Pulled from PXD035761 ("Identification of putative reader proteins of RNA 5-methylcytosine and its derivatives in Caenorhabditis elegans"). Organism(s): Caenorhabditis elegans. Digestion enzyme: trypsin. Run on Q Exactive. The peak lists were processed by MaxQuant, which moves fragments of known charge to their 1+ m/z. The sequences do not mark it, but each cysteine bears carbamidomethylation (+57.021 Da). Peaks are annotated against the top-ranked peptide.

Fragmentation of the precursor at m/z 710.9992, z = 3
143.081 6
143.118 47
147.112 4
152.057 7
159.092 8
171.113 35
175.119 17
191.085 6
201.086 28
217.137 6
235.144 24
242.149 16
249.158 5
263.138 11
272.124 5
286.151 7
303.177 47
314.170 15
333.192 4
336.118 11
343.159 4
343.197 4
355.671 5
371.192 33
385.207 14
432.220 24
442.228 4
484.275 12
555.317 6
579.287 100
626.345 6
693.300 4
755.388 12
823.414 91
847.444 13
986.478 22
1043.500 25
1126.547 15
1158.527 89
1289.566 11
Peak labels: y1 = 175.119, y2 = 303.177, y3 = 432.220, y4 = 579.287, y5^2+ = 355.671, y6 = 823.414, y7 = 986.478, y8 = 1043.500, y9 = 1158.527, y10 = 1289.566, b2 = 171.113, b3 = 242.149, b4 = 371.192, b5 = 484.275, b6 = 555.317, b7 = 626.345, b8 = 755.388, y2-NH3 = 286.151, y5-NH3 = 693.300, a2 = 143.118, a4 = 343.197, int. AA = 143.081, int. AE = 201.086, int. AAE = 272.124, int. AEI = 314.170, int. N[Deamidated]GY = 336.118, int. AEIA = 385.207
Likeliest peptide: AVAEIAAESMN[Deamidated]GYLMFEQR, confident, 99%
Elemental formula: C92H143N23O31S2 | Theoretical neutral mass: 2129.9762 Da | Error: -0.2 ppm | Matched intensity: 86% | Bond coverage: 17 of 18 | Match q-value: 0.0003 | Protein match: RRM domain-containing protein (nifk-1, Q22135) | Residues: 84-102 | Taxon: Caenorhabditis elegans | Order taken from the database: A1-V2